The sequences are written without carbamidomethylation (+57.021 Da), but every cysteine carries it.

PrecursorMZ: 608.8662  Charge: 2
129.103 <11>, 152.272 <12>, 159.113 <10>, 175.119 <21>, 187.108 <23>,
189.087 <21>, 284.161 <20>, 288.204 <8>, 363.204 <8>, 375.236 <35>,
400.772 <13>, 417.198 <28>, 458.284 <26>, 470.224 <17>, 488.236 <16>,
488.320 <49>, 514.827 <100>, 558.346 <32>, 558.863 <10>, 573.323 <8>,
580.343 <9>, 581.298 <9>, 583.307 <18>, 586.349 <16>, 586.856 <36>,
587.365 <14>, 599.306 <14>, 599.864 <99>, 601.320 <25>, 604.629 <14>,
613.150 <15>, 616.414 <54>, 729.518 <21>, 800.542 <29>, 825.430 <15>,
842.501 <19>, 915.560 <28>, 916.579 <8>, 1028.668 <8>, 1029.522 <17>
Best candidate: TSLDALKISIR
Estimated confidence: 99%
Competing matches: none found
Modifications: none
Elemental formula: C53H97N15O17
Theoretical neutral mass: 1215.7187 Da
Precursor mass error: -0.7 ppm
Cleavages seen: 10 of 10
Residues the ladder does not order: none
What each peak is: 175.119 [y1]; 189.087 [b2]; 284.161 [b3-18]; 288.204 [y2]; 375.236 [y3]; 400.772 [y7^2]; 417.198 [b4]; 458.284 [y8^2]; 470.224 [b5-18]; 488.236 [b5]; 488.320 [y4]; 514.827 [y9^2]; 558.346 [y10^2]; 573.323 [a6]; 583.307 [b6-18]; 599.864 [parent-18^2]; 601.320 [b6]; 616.414 [y5]; 800.542 [y7]; 842.501 [b8]; 915.560 [y8]

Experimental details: Sample conditions: run type: standard. Fragmentation was done with HCD. Source: synthetic peptides.